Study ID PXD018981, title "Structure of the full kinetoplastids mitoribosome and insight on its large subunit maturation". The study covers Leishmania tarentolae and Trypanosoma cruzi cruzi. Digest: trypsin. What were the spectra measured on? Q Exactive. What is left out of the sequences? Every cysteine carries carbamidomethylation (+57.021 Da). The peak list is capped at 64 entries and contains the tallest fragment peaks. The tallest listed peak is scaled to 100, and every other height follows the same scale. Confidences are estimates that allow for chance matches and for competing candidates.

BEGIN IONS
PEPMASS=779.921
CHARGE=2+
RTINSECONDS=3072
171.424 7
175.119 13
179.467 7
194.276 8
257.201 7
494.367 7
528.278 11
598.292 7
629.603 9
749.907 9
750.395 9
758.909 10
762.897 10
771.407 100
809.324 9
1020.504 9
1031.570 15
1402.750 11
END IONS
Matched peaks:
y1 175.119
b4 528.278
b5-NH3 598.292
parent-NH3++ 771.407
b8 1020.504
y9 1031.570
y12 1402.750
Possible identities:
* RLEESKNYPGPIR 90%
Mods: none
Elemental formula: C68H111N21O21
Share of listed intensity explained: 64%
Cleavages seen: 4 of 12